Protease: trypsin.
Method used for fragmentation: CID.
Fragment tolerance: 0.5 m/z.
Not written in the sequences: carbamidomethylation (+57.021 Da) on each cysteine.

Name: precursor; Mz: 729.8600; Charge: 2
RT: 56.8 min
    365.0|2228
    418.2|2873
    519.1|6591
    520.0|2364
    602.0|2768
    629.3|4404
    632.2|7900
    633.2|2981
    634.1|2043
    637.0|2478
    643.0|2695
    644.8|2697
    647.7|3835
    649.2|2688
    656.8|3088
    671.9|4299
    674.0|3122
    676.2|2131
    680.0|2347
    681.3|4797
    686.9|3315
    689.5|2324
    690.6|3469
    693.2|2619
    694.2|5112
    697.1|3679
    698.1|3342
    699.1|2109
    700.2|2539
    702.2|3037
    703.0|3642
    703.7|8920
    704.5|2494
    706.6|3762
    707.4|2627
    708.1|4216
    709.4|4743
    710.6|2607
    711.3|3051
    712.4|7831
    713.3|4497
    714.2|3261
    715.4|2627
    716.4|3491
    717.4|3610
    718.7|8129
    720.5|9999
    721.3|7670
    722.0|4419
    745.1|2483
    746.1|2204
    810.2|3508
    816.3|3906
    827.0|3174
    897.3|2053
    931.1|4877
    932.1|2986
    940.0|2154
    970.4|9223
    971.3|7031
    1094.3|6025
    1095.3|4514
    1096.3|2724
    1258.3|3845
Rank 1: SNYYDALLTAEAK (99%)
Modifications: none; Formula: C65H99N15O23; Calculated monoisotopic mass: 1457.7038 Da; Backbone bonds with an ion: 7 of 12; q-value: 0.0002; Stretches of unproven order: S1-N2, Y4-D5, A10-K13
Interpreted peaks: 365.0 [b3], 418.2 [y4], 519.1 [y5], 520.0 [y5+i], 629.3 [y11^2], 632.2 [y6], 633.2 [y6+i], 643.0 [b5], 720.5 [parent-H2O^2], 745.1 [y7], 816.3 [y8], 1094.3 [y10], 1095.3 [y10+i]